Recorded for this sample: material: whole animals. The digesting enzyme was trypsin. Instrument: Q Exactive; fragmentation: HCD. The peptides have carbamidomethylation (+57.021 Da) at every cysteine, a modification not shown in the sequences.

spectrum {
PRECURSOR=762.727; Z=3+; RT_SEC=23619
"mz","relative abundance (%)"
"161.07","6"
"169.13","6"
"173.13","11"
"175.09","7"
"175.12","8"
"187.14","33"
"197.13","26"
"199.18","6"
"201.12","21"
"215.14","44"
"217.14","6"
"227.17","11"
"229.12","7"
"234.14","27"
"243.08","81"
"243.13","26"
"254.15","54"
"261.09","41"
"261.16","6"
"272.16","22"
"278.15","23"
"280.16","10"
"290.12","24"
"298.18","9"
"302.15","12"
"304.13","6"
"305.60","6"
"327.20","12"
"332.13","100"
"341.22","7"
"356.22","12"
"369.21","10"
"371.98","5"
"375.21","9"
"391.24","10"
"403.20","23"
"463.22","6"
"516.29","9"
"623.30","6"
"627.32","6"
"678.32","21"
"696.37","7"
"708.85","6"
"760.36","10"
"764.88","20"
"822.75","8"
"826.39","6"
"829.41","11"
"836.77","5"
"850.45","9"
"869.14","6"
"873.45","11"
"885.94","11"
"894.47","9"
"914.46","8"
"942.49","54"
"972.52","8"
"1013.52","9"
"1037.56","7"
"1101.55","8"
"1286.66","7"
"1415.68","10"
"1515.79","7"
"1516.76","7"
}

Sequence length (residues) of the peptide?
Peptide length = 20 residues.

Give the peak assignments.
234.14 (y2) | 623.30 (y5) | 760.36 (y6) | 873.45 (y7) | 972.52 (y8) | 1101.55 (y9) | 1415.68 (y12) | 764.88 (y13²⁺) | 829.41 (y14²⁺) | 885.94 (y15²⁺) | 942.49 (y16²⁺) | 215.14 (b2) | 272.16 (b3) | 403.20 (b4) | 516.29 (b5) | 1037.56 (y9-CH4SO) | 197.13 (b2-H2O) | 254.15 (b3-H2O) | 187.14 (a2) | 375.21 (a4) | 290.12 (int. TGM) | 302.15 (int. GML) | 356.22 (int. LLE)

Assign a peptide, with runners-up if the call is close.
1. ITGMLLEIENAEVLHM[+15.9949]LESK [99%]

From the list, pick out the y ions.
y2, y5, y6, y7, y8, y9, y12, y13, y14, y15 and y16.

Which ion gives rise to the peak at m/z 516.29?
What appears at m/z 516.29 is b5, namely the first 5 residues (ITGML), charge 1+.